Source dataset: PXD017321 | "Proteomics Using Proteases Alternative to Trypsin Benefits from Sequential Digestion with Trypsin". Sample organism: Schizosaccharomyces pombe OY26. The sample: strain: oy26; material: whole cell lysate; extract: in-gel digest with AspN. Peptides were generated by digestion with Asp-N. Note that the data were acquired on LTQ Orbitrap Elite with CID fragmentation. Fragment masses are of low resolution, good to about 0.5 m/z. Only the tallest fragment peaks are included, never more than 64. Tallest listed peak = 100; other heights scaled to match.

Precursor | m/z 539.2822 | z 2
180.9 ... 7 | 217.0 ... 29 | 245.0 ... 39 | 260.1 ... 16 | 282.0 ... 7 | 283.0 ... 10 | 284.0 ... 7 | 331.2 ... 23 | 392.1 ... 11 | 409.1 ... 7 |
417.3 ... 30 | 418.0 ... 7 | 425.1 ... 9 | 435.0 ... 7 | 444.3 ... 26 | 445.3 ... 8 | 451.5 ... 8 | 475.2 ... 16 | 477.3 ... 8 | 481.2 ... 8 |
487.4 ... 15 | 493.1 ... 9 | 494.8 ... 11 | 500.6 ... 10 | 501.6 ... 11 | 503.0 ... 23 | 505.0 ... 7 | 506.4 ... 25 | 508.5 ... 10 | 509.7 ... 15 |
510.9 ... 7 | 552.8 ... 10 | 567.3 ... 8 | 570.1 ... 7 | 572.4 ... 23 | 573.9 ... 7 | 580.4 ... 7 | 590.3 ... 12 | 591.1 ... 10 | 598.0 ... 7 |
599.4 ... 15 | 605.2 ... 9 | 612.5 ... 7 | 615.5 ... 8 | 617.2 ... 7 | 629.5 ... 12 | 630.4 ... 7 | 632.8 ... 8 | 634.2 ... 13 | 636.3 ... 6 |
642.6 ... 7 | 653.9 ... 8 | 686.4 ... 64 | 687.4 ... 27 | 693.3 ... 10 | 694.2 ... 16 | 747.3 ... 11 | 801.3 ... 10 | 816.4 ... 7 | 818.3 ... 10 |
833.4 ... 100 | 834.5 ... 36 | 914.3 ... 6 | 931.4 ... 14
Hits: {"DEFNQLALK": 0.99}
PTMs: none
Molecular formula: C48H76N12O16
Calculated mass: 1076.5502 Da
Share of listed intensity explained: 54%
Bonds covered: 7 of 8
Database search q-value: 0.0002
Precursor neutral mass: 1076.550 Da
Order not fixed by the main ion series: D1-E2
Peak identities: {"260.1": "y2", "331.2": "y3", "444.3": "y4", "572.4": "y5", "686.4": "y6", "833.4": "y7", "417.3": "y7++", "245.0": "b2", "392.1": "b3", "634.2": "b5", "747.3": "b6", "818.3": "b7", "931.4": "b8", "816.4": "y7-NH3", "617.2": "b5-NH3", "801.3": "b7-NH3", "914.3": "b8-NH3", "217.0": "a2", "445.3": "y4 13C", "687.4": "y6 13C", "834.5": "y7 13C"}